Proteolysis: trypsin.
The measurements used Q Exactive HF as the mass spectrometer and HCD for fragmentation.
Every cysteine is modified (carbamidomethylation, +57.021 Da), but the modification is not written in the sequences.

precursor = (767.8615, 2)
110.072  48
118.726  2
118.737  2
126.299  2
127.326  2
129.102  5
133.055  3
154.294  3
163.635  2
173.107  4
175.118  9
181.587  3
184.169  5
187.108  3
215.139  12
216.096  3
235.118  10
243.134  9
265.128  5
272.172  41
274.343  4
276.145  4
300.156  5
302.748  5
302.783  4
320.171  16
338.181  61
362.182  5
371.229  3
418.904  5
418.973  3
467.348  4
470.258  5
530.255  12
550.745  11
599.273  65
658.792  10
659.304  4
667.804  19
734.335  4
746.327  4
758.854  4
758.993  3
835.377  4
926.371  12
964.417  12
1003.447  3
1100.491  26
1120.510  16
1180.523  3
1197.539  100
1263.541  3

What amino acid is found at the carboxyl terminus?
It is arginine (R).

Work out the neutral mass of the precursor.
1533.708 Da; that is (m/z − 1.00728) times 2.

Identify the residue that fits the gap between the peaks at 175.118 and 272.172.
The residue mass of proline (P) is 97.053, which matches the gap of 97.054.

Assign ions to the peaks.
175.118 y1 +R, 272.172 y2 +P, 530.255 y4 +EE, 746.327 y6 +TD, 1100.491 y9 +PQE, 550.745 y9^2+, 1197.539 y10 +P, 599.273 y10^2+, 667.804 y11^2+ +H, 338.181 b3 +TVH, 1263.541 b11, 1180.523 y10-NH3, 658.792 y11-H2O^2+, 320.171 b3-H2O, 758.854 p-H2O^2+, 235.118 internal HP, 110.072 imm(H)

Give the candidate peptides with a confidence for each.
TVHPPQETDEEPR
ID confidence: 99%

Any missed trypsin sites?
No, none.

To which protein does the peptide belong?
Large ribosomal subunit protein uL22m (mRpL22, Q9VXB5), residues 76 to 88.

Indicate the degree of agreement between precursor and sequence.
m/z calculated: 767.8603. Resulting error: +1.6 ppm.